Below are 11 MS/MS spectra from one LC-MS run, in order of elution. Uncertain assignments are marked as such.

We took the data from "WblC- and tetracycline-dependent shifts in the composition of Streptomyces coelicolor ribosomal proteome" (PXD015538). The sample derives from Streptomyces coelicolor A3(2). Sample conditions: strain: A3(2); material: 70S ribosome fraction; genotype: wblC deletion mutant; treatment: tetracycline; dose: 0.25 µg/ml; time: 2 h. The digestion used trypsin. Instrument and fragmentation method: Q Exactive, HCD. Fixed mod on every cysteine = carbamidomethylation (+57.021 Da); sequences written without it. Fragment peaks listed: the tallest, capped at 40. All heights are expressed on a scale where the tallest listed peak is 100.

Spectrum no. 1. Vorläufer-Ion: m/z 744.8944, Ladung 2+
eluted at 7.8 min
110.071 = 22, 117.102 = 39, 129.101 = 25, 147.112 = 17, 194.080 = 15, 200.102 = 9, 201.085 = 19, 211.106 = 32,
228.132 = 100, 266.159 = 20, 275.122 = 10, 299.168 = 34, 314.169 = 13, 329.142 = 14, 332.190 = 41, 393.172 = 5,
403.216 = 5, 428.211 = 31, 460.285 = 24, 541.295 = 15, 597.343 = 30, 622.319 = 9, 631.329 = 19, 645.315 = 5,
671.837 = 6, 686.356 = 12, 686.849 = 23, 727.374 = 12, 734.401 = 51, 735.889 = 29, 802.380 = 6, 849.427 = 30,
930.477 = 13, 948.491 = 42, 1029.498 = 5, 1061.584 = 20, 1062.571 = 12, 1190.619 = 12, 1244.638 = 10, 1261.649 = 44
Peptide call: VQAEIVDHHKGQK
P(correct): 99%
Chemical formula: C64H105N21O20
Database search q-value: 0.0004
Residues whose order the peaks leave open: V1-Q2, G11-Q12
Identified fragments: 110.07 -> imm H; 129.10 -> y1-H2O; 147.11 -> y1; 200.10 -> int QA; 201.09 -> int AE; 211.11 -> b2-NH3; 228.13 -> b2; 266.16 -> int HK; 275.12 -> int HH; 299.17 -> b3; 314.17 -> int AEI; 329.14 -> int QAE; 332.19 -> y3; 403.22 -> int HHK; 428.21 -> b4; 460.29 -> y4; 541.30 -> b5; 597.34 -> y5; 622.32 -> y11-H2O 2+; 631.33 -> y11 2+; 671.84 -> b12 2+; 686.36 -> y12-H2O 2+; 686.85 -> y12-NH3 2+; 734.40 -> y6; 735.89 -> p-H2O 2+; 849.43 -> y7; 930.48 -> y8-H2O; 948.49 -> y8; 1029.50 -> b9; 1061.58 -> y9; 1190.62 -> y10; 1244.64 -> y11-NH3; 1261.65 -> y11

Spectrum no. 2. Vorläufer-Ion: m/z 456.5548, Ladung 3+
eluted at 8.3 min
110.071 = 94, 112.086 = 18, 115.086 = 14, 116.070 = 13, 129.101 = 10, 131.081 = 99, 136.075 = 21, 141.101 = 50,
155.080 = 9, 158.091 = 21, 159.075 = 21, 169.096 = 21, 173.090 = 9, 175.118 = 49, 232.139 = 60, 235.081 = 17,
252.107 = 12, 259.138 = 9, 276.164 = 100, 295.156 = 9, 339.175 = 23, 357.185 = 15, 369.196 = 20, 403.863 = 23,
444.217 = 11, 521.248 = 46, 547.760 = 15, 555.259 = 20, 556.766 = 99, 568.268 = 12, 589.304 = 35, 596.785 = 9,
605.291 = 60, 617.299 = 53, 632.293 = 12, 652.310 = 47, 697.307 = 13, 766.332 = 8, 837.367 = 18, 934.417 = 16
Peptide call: SAPATSREYETR
P(correct): 99%
Chemical formula: C56H90N18O22
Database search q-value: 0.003
Residues whose order the peaks leave open: S1-A2, T5-R7, Y9-E10
Identified fragments: 112.09 -> imm R-NH3; 131.08 -> a2; 136.08 -> imm Y; 141.10 -> int AP-CO; 155.08 -> int AT-H2O; 158.09 -> y1-NH3; 159.08 -> b2; 169.10 -> int AP; 173.09 -> int AT; 175.12 -> y1; 259.14 -> y2-NH3; 276.16 -> y2; 403.86 -> y10 3+; 521.25 -> y8 2+; 547.76 -> y9-H2O 2+; 556.77 -> y9 2+; 568.27 -> y4; 605.29 -> y10 2+; 632.29 -> y11-NH3 2+; 697.31 -> y5

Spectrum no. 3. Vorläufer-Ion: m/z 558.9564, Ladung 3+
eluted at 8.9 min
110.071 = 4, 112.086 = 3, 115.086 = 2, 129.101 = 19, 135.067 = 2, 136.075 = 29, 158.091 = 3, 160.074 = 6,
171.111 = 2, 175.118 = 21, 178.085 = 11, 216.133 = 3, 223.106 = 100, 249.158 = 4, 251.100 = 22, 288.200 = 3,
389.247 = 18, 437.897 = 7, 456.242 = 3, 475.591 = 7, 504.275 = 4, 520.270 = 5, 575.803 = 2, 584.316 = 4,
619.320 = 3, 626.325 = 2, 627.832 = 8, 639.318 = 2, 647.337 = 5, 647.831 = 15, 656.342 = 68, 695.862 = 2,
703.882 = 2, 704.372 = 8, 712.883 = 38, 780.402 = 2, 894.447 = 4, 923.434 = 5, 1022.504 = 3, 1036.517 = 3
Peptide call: SYIGSKQNHRDTLR
P(correct): 99%
Chemical formula: C70H115N25O23
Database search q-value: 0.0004
Residues whose order the peaks leave open: S1-Y2, N8-R10
Identified fragments: 110.07 -> imm H; 112.09 -> imm R-NH3; 136.08 -> imm Y; 158.09 -> y1-NH3; 171.11 -> int IG; 175.12 -> y1; 216.13 -> int SK; 223.11 -> a2; 251.10 -> b2; 288.20 -> y2; 389.25 -> y3; 437.90 -> y11 3+; 456.24 -> y7 2+; 475.59 -> y12 3+; 504.28 -> y4; 520.27 -> y8 2+; 575.80 -> y9-NH3 2+; 584.32 -> y9 2+; 619.32 -> y10-NH3 2+; 627.83 -> y10 2+; 647.34 -> y11-H2O 2+; 647.83 -> y11-NH3 2+; 656.34 -> y11 2+; 703.88 -> y12-H2O 2+; 704.37 -> y12-NH3 2+; 712.88 -> y12 2+; 780.40 -> y6-NH3; 894.45 -> y7-NH3; 1022.50 -> y8-NH3

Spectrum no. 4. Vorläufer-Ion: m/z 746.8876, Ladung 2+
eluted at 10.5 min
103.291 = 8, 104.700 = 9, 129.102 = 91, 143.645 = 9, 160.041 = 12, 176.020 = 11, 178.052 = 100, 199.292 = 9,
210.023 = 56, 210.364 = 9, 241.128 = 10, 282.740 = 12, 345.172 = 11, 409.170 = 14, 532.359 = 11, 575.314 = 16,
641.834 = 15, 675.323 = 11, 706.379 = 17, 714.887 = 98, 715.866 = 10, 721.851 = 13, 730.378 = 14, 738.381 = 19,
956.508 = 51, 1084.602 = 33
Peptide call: TRQGLVVSDKM(+15.99)DK
P(correct): 60%
Identified fragments: 129.10 -> y1-H2O; 241.13 -> b2-NH3; 409.17 -> y3; 738.38 -> p-NH3 2+; 956.51 -> b9; 1084.60 -> b10

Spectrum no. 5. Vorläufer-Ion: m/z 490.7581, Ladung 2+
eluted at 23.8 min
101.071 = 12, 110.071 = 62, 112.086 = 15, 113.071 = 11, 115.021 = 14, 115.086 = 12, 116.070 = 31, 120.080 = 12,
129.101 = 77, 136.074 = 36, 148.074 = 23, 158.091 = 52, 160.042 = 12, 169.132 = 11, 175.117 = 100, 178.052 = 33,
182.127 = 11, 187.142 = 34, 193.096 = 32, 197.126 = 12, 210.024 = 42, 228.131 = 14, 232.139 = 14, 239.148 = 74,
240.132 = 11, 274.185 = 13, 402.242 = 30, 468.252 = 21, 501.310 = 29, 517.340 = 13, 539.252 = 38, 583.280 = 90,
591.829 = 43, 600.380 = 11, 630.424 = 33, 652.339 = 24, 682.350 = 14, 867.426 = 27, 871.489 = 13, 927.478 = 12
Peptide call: LGGTLSYGGR
P(correct): 99%
Chemical formula: C42H69N13O14
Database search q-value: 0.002
Residues whose order the peaks leave open: S6-G8
Identified fragments: 112.09 -> imm R-NH3; 136.07 -> imm Y; 158.09 -> y1-NH3; 175.12 -> y1; 228.13 -> b3; 232.14 -> y2; 539.25 -> y5; 652.34 -> y6; 867.43 -> y9

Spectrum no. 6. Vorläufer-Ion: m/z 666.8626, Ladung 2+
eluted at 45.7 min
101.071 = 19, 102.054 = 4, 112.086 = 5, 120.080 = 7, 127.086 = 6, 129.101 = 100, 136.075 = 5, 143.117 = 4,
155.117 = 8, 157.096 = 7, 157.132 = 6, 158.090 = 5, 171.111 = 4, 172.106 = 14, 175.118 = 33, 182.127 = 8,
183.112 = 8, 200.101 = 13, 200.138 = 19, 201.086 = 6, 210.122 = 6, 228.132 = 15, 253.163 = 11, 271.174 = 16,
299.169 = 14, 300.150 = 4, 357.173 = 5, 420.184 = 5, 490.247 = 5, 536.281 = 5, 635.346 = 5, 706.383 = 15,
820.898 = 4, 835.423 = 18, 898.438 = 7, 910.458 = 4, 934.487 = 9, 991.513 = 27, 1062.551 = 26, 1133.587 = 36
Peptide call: AKAAGVEAVVFDR
P(correct): 99%
Chemical formula: C59H97N17O18
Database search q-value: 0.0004
Residues whose order the peaks leave open: A1-K2, V10-D12
Identified fragments: 102.05 -> imm E; 112.09 -> imm R-NH3; 120.08 -> imm F; 129.10 -> int GV-CO; 143.12 -> int AV-CO; 157.10 -> int GV; 158.09 -> y1-NH3; 171.11 -> int AV; 175.12 -> y1; 182.13 -> b2-H2O; 183.11 -> b2-NH3; 200.10 -> int AAG; 200.14 -> b2; 201.09 -> int EA; 228.13 -> int AGV; 253.16 -> b3-H2O; 271.17 -> b3; 299.17 -> int AAGV; 357.17 -> int AGVE; 420.18 -> y3-NH3; 536.28 -> y4; 635.35 -> y5; 706.38 -> y6; 835.42 -> y7; 934.49 -> y8; 991.51 -> y9; 1062.55 -> y10; 1133.59 -> y11

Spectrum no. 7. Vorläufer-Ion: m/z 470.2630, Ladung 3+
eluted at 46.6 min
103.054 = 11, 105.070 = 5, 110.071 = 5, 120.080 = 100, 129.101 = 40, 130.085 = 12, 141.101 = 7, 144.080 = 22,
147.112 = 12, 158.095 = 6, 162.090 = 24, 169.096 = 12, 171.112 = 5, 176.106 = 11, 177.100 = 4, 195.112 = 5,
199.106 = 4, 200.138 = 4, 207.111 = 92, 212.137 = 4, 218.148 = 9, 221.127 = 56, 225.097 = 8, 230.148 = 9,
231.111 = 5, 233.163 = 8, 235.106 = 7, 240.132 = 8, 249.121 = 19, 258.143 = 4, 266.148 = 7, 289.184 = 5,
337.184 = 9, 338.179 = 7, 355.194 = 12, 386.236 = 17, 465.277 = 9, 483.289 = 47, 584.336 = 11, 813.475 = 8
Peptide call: SFTFITKTPPAAK
P(correct): 99%
Chemical formula: C67H105N15O18
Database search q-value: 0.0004
Residues whose order the peaks leave open: S1-F2, T3-I5, T6-K7
Identified fragments: 120.08 -> imm F; 129.10 -> y1-H2O; 130.09 -> y1-NH3; 141.10 -> int PA-CO; 147.11 -> y1; 169.10 -> int PA; 171.11 -> int TP-CO; 195.11 -> int PP; 199.11 -> int TP; 200.14 -> y2-H2O; 207.11 -> a2; 212.14 -> int TK-H2O; 218.15 -> y2; 221.13 -> int FT-CO; 230.15 -> int TK; 231.11 -> int FT-H2O; 235.11 -> b2; 240.13 -> int PAA; 249.12 -> int FT; 266.15 -> int PPA; 289.18 -> y3; 337.18 -> int PPAA; 386.24 -> y4; 483.29 -> y5; 584.34 -> y6; 813.48 -> y8

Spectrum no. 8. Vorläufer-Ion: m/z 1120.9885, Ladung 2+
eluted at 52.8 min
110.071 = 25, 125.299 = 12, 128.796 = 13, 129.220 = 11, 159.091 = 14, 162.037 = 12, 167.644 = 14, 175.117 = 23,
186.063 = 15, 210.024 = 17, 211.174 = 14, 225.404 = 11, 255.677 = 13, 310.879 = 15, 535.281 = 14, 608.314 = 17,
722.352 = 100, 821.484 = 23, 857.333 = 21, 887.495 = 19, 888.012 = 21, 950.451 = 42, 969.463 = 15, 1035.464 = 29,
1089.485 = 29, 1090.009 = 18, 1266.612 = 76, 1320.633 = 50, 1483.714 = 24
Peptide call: M(+15.99)ENETHYAEAVIDNGAFGTR
P(correct): 90%
Chemical formula: C94H141N27O35S
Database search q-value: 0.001
Residues whose order the peaks leave open: M1-H6, A8-V11, I12-D13, G15-T19
Identified fragments: 110.07 -> imm H; 175.12 -> y1; 608.31 -> y6; 722.35 -> y7; 857.33 -> b7-CH4SO; 950.45 -> y9; 1320.63 -> y13; 1483.71 -> y14

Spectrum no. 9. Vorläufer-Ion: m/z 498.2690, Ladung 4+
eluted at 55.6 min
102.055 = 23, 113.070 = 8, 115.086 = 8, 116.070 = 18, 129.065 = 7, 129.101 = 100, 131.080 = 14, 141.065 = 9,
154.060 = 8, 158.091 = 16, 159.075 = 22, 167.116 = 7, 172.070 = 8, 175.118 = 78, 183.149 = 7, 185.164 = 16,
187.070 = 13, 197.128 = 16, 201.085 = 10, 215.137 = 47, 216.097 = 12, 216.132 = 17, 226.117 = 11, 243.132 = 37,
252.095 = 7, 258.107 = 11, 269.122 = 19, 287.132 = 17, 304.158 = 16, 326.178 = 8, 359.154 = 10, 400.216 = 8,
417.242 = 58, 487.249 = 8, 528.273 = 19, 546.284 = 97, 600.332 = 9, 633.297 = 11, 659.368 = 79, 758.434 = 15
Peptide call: ASKTNMKTGEALVIELER
P(correct): 90%
Chemical formula: C84H148N24O29S
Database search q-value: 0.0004
Residues whose order the peaks leave open: A1-S2, K3-M6, K7-L12
Identified fragments: 102.06 -> imm E; 131.08 -> a2; 141.07 -> b2-H2O; 158.09 -> y1-NH3; 159.08 -> b2; 175.12 -> y1; 187.07 -> int GE; 201.09 -> int EA; 215.14 -> int IE-CO; 216.10 -> int TN; 216.13 -> int SK; 243.13 -> int IE; 258.11 -> int GEA; 287.13 -> y2-NH3; 304.16 -> y2; 359.15 -> int TGEA; 400.22 -> y3-NH3; 417.24 -> y3; 528.27 -> y4-H2O; 546.28 -> y4; 633.30 -> b6; 659.37 -> y5; 758.43 -> y6

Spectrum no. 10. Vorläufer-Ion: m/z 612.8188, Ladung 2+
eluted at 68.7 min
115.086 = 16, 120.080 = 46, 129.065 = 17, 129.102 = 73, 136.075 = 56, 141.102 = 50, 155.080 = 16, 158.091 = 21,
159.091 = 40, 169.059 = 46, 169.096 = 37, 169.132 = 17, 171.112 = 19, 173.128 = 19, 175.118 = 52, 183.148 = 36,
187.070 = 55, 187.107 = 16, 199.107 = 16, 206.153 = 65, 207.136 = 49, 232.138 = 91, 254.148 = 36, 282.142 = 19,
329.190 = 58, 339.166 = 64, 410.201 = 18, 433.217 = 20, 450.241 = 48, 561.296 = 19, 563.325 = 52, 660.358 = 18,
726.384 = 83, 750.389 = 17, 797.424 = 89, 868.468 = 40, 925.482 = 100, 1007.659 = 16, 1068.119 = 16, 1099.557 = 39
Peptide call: EGLGAAYLAGFR
P(correct): 99%
Chemical formula: C56H85N15O16
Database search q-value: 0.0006
Residues whose order the peaks leave open: E1-G2, A9-F11
Identified fragments: 120.08 -> imm F; 129.07 -> int GA; 136.08 -> imm Y; 158.09 -> y1-NH3; 169.06 -> b2-H2O; 171.11 -> int GL; 175.12 -> y1; 187.07 -> b2; 282.14 -> b3-H2O; 339.17 -> b4-H2O; 410.20 -> b5-H2O; 433.22 -> y4-NH3; 450.24 -> y4; 563.33 -> y5; 726.38 -> y6; 797.42 -> y7; 868.47 -> y8; 925.48 -> y9

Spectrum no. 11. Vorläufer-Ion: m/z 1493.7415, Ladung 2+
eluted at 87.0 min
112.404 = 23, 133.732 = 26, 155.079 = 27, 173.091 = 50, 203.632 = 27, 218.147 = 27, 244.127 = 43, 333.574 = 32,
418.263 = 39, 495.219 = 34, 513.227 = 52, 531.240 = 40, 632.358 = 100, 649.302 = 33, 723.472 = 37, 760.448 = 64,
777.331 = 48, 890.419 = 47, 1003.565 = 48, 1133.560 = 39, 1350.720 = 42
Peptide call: TAAASEYTLGQEITAEAFESGVKVDVTAK
P(correct): 90%
Chemical formula: C130H208N32O48
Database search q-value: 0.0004
Residues whose order the peaks leave open: T1-A2, A4-E6, Y7-E16, A17-E19, S20-V22, V24-D25, V26-T27, A28-K29
Identified fragments: 155.08 -> b2-H2O; 173.09 -> b2; 218.15 -> y2; 244.13 -> b3; 418.26 -> y4; 513.23 -> b6-H2O; 531.24 -> b6; 632.36 -> y6; 760.45 -> y7; 777.33 -> b8-H2O; 890.42 -> b9-H2O; 1003.57 -> y10; 1350.72 -> y13